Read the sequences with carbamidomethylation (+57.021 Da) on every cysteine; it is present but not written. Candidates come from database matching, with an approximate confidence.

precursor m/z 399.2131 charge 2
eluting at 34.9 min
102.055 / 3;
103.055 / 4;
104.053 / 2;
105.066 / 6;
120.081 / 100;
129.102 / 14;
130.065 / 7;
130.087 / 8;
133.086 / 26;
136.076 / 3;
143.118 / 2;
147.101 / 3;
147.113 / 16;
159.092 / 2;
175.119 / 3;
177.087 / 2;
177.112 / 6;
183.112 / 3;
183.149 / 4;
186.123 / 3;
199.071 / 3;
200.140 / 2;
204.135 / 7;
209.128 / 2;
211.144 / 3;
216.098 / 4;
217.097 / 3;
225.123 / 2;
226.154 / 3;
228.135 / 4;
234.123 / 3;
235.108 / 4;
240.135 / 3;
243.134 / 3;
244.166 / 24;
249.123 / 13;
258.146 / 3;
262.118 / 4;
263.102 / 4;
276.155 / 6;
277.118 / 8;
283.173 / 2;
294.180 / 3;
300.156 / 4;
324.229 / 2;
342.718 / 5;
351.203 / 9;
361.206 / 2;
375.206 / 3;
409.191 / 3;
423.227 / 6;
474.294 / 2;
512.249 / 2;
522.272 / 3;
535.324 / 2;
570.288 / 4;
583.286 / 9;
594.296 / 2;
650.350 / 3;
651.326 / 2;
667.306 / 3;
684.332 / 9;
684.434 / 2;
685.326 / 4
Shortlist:
#1 FDAIFGK, probability 95%
Mass error: -0.4 ppm
Backbone bonds with an ion: 5 of 6
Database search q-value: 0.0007
Precursor neutral mass: 796.412 Da
Order taken from the database: A3-I4
Peak identities: 147.113 -> y(1) | 204.135 -> y(2) | 351.203 -> y(3) | 535.324 -> y(5) | 650.350 -> y(6) | 263.102 -> b(2) | 594.296 -> b(5) | 129.102 -> y(1)-18 | 130.087 -> y(1)-17 | 186.123 -> y(2)-18 | 235.108 -> a(2) | 300.156 -> internal-DAI | 120.081 -> imm(F)

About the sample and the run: Digest: trypsin. MS instrument: Q Exactive HF | fragmentation: HCD.